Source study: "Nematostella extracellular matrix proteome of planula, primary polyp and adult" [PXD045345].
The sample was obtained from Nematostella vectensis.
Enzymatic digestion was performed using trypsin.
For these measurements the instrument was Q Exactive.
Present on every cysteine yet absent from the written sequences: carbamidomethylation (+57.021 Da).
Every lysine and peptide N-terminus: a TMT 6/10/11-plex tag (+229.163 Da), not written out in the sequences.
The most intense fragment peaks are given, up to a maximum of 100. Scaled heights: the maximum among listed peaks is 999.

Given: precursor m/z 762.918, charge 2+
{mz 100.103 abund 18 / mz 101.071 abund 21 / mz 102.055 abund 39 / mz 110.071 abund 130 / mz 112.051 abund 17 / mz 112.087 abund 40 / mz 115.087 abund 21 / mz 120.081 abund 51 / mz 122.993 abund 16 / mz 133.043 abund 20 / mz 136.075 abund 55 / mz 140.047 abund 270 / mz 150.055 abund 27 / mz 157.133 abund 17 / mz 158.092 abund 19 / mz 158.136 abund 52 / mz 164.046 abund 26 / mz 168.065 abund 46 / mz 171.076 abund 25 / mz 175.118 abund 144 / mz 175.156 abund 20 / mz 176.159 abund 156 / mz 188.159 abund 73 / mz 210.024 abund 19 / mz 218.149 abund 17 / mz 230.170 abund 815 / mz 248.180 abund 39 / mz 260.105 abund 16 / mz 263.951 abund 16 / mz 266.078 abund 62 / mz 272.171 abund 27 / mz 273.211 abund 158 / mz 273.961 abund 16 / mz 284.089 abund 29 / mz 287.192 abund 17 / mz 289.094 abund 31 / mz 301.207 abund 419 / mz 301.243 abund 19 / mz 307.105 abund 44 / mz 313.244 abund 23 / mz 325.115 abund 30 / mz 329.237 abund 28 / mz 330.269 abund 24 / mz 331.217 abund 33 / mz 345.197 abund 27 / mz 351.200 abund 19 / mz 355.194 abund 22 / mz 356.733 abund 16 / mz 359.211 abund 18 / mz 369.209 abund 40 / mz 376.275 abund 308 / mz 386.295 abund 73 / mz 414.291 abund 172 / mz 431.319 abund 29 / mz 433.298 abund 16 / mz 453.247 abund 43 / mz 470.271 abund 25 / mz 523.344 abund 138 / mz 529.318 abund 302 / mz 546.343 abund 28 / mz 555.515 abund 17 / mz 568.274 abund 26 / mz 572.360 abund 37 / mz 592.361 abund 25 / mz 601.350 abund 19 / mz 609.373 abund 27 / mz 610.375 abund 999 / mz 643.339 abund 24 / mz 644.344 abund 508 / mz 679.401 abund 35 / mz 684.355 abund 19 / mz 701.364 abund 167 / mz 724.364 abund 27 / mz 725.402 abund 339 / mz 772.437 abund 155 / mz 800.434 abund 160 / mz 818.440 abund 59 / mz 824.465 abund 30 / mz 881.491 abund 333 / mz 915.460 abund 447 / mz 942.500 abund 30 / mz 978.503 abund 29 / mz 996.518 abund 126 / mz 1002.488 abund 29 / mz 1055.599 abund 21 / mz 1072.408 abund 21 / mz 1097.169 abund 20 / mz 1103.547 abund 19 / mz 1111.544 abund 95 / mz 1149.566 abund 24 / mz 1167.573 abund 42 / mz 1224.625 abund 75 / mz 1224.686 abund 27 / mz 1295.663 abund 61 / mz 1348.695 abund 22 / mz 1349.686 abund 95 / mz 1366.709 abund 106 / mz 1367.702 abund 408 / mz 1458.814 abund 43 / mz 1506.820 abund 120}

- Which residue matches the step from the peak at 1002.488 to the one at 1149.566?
  The peaks are 147.078 apart, matching phenylalanine (F) with residue mass 147.068.

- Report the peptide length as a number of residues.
  10 residues long.

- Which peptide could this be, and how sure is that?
  AIDDGVN(deam)SFK
Estimated confidence: almost certain
Alternatives: none close

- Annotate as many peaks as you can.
  376.275 y1, 523.344 y2, 610.375 y3, 725.402 y4, 824.465 y5, 881.491 y6, 996.518 y7, 1111.544 y8, 1224.625 y9, 301.207 b1, 414.291 b2, 529.318 b3, 644.344 b4, 701.364 b5, 800.434 b6, 915.460 b7, 1002.488 b8, 1149.566 b9, 592.361 y3-H2O, 978.503 y7-H2O, 273.211 a1, 386.295 a2, 772.437 a6, 120.081 F immonium, 230.170 cleaved tag

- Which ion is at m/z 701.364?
  That's b5 at m/z 701.364, in other words the first 5 residues (AIDDG), charge 1+.

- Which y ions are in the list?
  y1, y2, y3, y4, y5, y6, y7, y8 and y9.

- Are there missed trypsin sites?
  None present.

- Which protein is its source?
  T-complex protein 1 subunit theta (NEMVEDRAFT_v1g244189, A7SBU6), residues 390 to 399.